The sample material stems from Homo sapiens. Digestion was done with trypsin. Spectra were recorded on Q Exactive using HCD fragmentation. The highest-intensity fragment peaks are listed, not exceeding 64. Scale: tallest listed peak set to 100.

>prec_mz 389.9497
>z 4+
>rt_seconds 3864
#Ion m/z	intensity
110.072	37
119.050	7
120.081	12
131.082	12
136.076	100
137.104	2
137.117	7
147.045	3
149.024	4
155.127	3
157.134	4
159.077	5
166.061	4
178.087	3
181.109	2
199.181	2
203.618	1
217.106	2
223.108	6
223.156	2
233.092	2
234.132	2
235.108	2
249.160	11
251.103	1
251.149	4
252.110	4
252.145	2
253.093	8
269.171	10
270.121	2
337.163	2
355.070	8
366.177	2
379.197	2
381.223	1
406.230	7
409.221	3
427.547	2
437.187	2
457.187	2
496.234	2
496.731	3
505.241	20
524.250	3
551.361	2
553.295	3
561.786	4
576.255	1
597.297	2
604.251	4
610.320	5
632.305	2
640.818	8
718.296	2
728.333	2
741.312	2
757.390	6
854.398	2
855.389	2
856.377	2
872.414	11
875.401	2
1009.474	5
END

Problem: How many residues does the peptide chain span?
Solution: It contains 13 residues.

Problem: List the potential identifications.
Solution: LYSAIHDFGFHNK(+8) (confidence 99%)

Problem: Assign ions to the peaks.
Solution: 110.072 -> Imm-H, 120.081 -> Imm-F, 131.082 -> int SA-CO, 136.076 -> Imm-Y, 137.117 -> y1-H2O, 155.127 -> y1, 159.077 -> int SA, 203.618 -> y3^2, 223.108 -> int YS-CO, 223.156 -> int IH-CO, 233.092 -> int YS-H2O, 249.160 -> a2, 251.103 -> int YS, 251.149 -> int IH, 252.110 -> int HN, 252.145 -> y2-NH3, 253.093 -> int HD, 269.171 -> y2, 337.163 -> y8^3, 366.177 -> int IHD, 379.197 -> y6^2, 406.230 -> y3, 409.221 -> int SAIH, 427.547 -> y11^3, 457.187 -> int HDFG, 496.234 -> y8-H2O^2, 496.731 -> y8-NH3^2, 505.241 -> y8^2, 553.295 -> y4, 561.786 -> y9^2, 597.297 -> y10^2, 610.320 -> y5, 632.305 -> y11-NH3^2, 640.818 -> y11^2, 757.390 -> y6, 854.398 -> y7-H2O, 855.389 -> y7-NH3, 872.414 -> y7, 1009.474 -> y8

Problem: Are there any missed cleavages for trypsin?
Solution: None were missed.